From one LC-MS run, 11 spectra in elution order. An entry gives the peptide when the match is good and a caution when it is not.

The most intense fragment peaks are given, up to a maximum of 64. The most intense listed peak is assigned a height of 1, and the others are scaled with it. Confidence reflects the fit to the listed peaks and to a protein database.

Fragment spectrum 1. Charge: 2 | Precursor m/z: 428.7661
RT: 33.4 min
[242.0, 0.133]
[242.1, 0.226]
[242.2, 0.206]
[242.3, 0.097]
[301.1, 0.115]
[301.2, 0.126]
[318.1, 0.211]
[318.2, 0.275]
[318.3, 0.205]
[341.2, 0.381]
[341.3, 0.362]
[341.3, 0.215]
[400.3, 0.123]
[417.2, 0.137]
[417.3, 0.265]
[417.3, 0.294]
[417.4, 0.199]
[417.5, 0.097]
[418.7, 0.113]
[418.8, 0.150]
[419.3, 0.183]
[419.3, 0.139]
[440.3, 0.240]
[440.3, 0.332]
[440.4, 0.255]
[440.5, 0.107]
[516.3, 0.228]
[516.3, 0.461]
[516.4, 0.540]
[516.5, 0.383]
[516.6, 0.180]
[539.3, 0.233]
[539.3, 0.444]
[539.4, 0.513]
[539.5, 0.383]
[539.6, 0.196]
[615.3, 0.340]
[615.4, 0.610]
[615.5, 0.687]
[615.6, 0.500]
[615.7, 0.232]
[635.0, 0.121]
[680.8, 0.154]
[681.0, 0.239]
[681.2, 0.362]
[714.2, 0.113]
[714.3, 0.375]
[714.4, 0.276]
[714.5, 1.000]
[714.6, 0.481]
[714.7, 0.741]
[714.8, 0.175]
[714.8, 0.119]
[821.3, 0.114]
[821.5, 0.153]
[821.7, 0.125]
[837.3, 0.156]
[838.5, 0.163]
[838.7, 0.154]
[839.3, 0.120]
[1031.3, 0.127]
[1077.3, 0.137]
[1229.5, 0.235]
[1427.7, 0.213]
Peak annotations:
y3 318.2
y4 417.3
y5 516.4
y6 615.5
y7 714.5
b3 242.1
b4 341.2
b5 440.3
b6 539.4
y3-NH3 301.2
y4-NH3 400.3
Sequences that fit:
1) AAVVVVGNK	90%
Modified residues: none
Share of listed intensity explained: 26%
Bond coverage: 5 of 8
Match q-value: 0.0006
Observed mass: 855.518 Da
Peptide ends: one end was not made by the enzyme

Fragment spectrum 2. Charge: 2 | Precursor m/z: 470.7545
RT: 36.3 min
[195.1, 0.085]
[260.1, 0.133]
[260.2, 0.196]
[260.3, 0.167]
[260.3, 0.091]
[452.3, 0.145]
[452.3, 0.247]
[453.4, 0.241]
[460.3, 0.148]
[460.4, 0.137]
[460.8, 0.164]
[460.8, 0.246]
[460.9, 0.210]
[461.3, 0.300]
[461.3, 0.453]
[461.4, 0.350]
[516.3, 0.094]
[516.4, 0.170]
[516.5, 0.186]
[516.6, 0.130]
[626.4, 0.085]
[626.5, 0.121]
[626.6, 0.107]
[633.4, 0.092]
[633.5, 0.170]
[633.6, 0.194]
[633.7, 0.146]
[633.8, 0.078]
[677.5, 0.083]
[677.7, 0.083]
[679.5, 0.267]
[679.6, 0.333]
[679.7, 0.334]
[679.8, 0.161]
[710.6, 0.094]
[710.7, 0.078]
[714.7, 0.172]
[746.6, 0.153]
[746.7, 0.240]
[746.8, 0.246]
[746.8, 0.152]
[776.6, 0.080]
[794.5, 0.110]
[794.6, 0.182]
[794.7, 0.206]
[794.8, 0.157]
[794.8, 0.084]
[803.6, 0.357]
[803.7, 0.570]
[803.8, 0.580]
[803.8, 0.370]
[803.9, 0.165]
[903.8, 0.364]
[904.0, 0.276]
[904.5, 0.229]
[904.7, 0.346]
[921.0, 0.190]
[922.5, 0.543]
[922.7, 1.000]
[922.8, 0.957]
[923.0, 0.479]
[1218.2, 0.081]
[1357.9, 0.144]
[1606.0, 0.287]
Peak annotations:
y6 633.6
y7 746.8
y8 803.8
b6 626.5
b8 794.7
b8-H2O 776.6
precursor-H2O^2+ 461.3
Sequences that fit:
1) HGLFNGPAK	80%
2) none of these	20%
Observed mass: 939.494 Da

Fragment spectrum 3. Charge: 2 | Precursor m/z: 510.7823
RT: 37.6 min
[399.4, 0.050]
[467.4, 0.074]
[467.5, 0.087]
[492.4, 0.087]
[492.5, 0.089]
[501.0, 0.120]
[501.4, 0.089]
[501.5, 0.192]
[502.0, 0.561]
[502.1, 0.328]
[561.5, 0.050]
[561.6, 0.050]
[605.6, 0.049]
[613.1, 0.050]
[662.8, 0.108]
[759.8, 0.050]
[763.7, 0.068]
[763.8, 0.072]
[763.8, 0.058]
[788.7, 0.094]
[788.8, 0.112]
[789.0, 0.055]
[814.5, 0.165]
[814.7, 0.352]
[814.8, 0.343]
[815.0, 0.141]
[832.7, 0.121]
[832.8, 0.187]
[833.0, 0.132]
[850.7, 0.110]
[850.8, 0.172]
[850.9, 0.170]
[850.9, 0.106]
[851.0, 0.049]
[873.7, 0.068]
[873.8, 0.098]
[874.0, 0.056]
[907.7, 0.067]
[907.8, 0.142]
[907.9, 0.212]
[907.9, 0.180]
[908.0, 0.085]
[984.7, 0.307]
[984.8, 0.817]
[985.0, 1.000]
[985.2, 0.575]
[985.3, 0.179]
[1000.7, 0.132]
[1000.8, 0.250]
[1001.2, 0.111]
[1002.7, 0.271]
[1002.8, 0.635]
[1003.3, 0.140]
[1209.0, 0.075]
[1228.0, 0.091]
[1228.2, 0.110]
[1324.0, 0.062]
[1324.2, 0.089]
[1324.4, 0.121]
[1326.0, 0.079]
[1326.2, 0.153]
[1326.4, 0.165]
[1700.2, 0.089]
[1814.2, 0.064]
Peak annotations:
y5 561.6
y6 662.8
y7 763.8
y8 850.8
y9 907.9
y8-H2O 832.8
a8 759.8
precursor-H2O^2+ 502.0
Sequences that fit:
1) IGSTTDIVSK	80%
2) none of these	20%
Observed mass: 1019.550 Da

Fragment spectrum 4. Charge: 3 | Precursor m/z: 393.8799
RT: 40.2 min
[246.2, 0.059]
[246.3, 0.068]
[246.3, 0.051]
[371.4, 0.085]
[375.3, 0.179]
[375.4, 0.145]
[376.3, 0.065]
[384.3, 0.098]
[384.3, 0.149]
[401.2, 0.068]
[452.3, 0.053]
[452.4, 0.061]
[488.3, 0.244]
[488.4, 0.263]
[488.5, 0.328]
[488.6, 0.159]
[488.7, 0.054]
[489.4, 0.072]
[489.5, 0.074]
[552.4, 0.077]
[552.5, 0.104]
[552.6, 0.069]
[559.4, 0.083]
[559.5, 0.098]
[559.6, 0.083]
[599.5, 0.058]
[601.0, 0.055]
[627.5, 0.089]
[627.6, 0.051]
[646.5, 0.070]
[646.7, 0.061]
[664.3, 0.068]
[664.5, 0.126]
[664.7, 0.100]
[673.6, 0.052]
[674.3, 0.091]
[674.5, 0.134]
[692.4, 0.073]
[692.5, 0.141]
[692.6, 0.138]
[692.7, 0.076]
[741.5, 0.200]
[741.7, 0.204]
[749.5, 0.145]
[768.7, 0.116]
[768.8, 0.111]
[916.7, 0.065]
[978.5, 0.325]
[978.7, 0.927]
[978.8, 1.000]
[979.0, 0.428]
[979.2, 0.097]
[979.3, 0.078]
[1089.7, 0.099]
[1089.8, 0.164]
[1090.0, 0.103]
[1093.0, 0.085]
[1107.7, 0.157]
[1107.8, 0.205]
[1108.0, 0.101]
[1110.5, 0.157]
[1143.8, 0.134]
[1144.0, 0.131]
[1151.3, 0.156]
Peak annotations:
y2 246.3
y3 375.3
y4 488.5
b6 692.5
b6-H2O 674.5
b8-H2O 916.7
Sequences that fit:
1) SDKPTYIEVK	80%
2) none of these	20%
Observed mass: 1178.618 Da

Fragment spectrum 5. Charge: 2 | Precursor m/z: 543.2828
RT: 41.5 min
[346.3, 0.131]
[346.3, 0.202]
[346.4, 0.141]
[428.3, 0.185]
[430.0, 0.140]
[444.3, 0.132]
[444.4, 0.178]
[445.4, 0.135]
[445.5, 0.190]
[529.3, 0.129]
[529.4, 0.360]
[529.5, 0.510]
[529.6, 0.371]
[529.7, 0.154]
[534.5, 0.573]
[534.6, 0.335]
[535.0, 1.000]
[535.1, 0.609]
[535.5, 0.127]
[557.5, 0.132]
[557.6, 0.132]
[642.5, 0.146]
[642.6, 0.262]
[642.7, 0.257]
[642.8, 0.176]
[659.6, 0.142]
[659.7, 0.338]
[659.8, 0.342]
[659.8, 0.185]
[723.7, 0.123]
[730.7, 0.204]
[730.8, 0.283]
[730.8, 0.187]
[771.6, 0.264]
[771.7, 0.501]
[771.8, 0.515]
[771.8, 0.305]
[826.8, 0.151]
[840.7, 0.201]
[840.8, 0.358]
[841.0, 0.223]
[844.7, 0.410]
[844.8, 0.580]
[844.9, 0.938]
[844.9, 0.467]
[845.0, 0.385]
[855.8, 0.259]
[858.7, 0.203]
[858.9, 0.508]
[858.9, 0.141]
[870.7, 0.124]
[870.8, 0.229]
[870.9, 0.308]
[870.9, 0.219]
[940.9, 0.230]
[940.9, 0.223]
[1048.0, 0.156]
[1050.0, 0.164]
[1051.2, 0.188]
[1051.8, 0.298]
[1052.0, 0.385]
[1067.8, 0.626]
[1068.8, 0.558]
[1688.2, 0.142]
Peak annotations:
y4 529.5
y5 642.6
y6 771.8
y7 870.9
b4 444.4
b5 557.5
precursor-H2O^2+ 534.5
Sequences that fit:
1) NTVEIPQER	60%
2) none of these	40%
Observed mass: 1084.551 Da

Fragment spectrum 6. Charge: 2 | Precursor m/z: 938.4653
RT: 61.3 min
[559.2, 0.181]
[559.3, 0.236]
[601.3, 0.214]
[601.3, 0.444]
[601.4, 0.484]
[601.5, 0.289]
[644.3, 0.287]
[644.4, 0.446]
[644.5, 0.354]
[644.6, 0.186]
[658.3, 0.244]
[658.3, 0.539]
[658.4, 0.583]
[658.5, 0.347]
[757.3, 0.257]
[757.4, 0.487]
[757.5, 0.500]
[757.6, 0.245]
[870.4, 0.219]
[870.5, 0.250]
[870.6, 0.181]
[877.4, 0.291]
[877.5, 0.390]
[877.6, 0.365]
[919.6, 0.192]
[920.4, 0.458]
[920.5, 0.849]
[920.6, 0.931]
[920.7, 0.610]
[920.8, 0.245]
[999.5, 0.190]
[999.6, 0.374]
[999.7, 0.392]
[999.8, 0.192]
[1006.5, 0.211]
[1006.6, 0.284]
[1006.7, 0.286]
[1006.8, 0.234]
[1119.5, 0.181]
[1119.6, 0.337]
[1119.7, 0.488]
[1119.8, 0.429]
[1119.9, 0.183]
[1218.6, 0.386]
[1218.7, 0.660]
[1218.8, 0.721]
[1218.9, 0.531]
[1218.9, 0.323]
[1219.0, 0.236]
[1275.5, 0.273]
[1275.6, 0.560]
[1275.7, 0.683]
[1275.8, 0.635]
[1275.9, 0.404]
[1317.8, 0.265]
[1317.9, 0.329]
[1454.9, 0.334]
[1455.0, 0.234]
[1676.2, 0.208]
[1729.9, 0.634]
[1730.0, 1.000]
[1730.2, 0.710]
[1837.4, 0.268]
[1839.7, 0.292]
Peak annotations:
y5 601.4
y7 877.5
y8 1006.7
y9 1119.7
y10 1218.8
y11 1317.9
y12 1454.9
b5 559.3
b6 658.4
b7 757.5
b8 870.5
b9 999.7
b11 1275.7
b15 1730.0
Sequences that fit:
1) [+57.0215]-GSYGHVVIEFEPNKDK	30%
2) GSYGH[+57.0215]VVIEFEPNKDK	5%
3) none of these	65%
Observed mass: 1874.916 Da

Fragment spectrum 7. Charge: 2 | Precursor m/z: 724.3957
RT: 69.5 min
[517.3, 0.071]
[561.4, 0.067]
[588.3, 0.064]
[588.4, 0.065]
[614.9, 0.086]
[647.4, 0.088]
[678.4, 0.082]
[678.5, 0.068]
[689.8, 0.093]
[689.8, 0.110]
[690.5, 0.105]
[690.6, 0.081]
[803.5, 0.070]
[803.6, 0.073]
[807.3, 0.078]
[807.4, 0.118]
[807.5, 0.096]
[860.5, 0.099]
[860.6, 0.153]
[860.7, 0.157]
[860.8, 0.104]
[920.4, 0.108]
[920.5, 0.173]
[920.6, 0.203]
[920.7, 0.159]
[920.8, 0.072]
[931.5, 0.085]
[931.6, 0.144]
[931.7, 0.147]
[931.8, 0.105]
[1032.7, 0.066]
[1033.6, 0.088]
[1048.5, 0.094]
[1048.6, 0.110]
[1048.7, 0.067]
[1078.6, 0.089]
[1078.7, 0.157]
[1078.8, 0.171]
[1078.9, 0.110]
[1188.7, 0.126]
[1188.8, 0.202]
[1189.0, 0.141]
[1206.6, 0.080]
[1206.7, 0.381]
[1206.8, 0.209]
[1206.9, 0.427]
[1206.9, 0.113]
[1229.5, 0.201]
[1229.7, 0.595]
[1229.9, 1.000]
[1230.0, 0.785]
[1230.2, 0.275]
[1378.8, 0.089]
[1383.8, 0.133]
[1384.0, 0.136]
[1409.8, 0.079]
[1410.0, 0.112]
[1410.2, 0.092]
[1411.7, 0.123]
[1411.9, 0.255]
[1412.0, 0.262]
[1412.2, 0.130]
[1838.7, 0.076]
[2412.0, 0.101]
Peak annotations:
y5 561.4
y6 690.5
y7 803.6
y8 860.7
y9 931.7
y10 1078.8
y11 1206.9
b4 517.3
b5 588.4
b11 1188.7
Sequences that fit:
1) [+57.0215]-ALQM[+15.9949]AGLEITSIK	35%
2) none of these	65%
Observed mass: 1446.777 Da

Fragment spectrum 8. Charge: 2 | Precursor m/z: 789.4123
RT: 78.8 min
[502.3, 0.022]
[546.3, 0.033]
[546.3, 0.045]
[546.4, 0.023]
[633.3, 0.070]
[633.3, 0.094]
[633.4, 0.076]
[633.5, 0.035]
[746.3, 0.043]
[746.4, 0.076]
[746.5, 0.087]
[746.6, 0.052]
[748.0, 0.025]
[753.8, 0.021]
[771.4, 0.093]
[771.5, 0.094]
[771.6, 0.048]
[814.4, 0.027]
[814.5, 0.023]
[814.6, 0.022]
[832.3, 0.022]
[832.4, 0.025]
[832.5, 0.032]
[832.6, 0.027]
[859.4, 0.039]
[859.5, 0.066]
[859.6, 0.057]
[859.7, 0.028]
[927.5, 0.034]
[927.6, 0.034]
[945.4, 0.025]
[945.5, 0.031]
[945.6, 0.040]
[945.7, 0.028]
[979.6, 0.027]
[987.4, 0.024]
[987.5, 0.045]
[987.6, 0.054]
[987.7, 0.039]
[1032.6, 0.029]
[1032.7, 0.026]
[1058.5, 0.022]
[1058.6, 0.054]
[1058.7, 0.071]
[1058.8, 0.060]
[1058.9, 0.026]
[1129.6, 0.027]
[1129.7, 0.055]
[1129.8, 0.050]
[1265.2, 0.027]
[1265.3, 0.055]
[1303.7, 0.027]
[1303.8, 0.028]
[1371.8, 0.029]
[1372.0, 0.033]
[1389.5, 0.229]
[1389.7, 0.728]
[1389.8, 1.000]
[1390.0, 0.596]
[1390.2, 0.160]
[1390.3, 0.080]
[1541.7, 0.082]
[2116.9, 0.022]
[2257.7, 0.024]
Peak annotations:
y5 546.3
y6 633.3
y7 746.5
y8 859.5
y9 987.6
y10 1058.7
y11 1129.7
y13 1389.8
b8 832.5
b9 945.6
b10 1032.6
y13-H2O 1371.8
b5-H2O 502.3
b8-H2O 814.4
b9-H2O 927.6
Sequences that fit:
1) STPYAAQLISE[+57.0215]AAAK	50%
2) STPYAAQLISEAAAK[+57.0215]	15%
3) none of these	35%
Observed mass: 1576.810 Da

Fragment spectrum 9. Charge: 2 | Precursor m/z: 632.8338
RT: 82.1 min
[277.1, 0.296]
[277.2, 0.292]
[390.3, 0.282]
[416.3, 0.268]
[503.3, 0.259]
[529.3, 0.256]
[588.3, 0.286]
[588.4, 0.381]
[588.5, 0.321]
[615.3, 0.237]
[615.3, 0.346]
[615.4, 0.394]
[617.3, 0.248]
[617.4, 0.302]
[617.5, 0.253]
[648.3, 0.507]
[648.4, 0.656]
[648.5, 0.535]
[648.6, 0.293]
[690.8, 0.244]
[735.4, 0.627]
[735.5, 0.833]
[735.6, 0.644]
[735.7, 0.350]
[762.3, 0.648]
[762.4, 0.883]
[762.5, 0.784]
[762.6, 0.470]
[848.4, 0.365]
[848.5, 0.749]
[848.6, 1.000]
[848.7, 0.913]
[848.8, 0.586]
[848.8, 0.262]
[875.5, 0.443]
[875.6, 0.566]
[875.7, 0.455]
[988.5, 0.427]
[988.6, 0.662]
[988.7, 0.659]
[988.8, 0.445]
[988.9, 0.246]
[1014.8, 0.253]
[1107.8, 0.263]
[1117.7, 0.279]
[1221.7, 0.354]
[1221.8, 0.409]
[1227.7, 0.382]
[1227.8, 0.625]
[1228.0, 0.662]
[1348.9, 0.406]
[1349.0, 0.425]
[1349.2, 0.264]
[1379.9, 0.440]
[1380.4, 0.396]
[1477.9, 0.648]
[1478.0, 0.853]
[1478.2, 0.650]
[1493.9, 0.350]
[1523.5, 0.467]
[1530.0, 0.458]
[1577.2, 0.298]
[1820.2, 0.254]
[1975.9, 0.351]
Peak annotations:
y5 648.4
y6 762.4
y7 875.6
y8 988.6
y9 1117.7
b2 277.1
b3 390.3
b4 503.3
b5 617.4
Sequences that fit:
1) FEILNPQEFK	85%
2) none of these	15%
Modified residues: none
Share of listed intensity explained: 14%
Bond coverage: 5 of 9
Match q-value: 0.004
Observed mass: 1263.653 Da
Peptide ends: one end was not made by the enzyme

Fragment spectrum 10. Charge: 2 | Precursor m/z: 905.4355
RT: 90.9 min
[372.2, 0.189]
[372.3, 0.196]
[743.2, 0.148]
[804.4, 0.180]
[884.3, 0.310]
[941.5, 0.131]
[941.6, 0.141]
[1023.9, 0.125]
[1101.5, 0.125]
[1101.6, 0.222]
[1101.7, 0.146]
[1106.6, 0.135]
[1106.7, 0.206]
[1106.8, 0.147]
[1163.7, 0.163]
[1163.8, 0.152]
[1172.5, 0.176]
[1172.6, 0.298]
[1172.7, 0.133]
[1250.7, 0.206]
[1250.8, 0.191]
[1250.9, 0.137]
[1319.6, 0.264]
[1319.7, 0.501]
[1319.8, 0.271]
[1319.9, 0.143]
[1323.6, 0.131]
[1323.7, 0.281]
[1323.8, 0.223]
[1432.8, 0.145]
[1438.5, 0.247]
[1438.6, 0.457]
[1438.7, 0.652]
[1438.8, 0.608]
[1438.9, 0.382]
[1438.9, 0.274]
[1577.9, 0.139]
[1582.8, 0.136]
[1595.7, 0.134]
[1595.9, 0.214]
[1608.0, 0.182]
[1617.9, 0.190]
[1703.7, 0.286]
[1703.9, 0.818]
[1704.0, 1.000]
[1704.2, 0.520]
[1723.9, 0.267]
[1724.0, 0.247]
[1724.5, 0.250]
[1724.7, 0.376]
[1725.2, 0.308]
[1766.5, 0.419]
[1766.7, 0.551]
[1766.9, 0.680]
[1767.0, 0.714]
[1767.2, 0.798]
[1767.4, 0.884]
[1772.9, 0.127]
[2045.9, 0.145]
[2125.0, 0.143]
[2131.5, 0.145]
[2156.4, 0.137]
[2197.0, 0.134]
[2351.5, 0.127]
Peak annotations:
y4 372.3
y8 804.4
y9 941.6
y10 1101.6
y11 1172.6
y12 1319.7
y13 1432.8
y14 1595.9
b11 1323.7
b12 1438.7
y14-H2O 1577.9
Sequences that fit:
1) DVYIFAC[+57.0215]HGLFN[+0.9840]GPAK	90%
Modified residues: carbamidomethylation on C7 and deamidation on N12
Share of listed intensity explained: 16%
Bond coverage: 9 of 15
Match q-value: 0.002
Observed mass: 1808.856 Da

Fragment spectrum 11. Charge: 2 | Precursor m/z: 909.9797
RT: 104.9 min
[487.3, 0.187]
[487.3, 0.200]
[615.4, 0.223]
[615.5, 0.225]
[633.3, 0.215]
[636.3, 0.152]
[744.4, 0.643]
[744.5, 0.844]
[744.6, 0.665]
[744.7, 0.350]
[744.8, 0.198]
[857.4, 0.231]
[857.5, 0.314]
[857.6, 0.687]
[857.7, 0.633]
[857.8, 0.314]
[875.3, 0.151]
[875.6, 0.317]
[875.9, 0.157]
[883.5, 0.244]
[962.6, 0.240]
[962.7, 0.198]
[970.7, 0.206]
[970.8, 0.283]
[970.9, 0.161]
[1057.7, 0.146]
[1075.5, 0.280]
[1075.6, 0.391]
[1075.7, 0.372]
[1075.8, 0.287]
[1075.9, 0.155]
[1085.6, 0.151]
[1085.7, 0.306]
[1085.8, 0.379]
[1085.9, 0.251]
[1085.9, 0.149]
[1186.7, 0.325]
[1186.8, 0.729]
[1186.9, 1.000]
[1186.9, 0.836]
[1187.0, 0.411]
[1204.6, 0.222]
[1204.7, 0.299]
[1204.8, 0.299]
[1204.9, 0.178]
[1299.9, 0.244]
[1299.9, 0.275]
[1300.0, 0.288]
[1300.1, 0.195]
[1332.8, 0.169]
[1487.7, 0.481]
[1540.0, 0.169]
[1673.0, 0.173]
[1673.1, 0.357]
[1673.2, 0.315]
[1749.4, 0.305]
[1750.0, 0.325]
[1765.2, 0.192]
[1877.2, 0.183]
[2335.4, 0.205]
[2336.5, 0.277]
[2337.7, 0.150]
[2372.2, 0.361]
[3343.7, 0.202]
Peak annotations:
y4 487.3
y6 744.5
y7 857.6
y8 970.8
y9 1085.8
y10 1186.9
y11 1300.0
b5 633.3
b8 962.6
b9 1075.6
b10 1204.7
b11 1332.8
b14 1673.1
y13-NH3 1540.0
b9-H2O 1057.7
b5-H2O or y5 615.4
Sequences that fit:
1) FDQEITDLLEQNLIK	90%
Modified residues: none
Share of listed intensity explained: 29%
Bond coverage: 9 of 14
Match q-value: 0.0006
Observed mass: 1817.945 Da
Peptide ends: one end was not made by the enzyme

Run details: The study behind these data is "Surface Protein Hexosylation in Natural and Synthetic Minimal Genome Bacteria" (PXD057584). Species in the dataset: Mycoplasmoides genitalium G37 and Mycoplasma mycoides subsp. capri str. GM12. Stationary-phase cells grown in SP4 with maltose, PBS-washed, osmotically lysed, membranes pelleted at 36,000 x g; Rapigest, reduction/alkylation, trypsin/Lys-C digest, C18 cleanup; nanoLC C18 on Orbitrap Velos Pro, top-18 CID DDA. Sample details: strain: JCVI-Syn3A; material: membrane-enriched cell fraction; genotype: synthetic minimal genome; medium: SP4 medium with 3 mg/mL maltose; time: stationary phase; extract: trypsin/Lys-C digest, C18 cleanup. The protease used was trypsin. Acquisition instrument: LTQ Orbitrap Velos Pro. Fragment masses are of low resolution, good to about 0.5 m/z.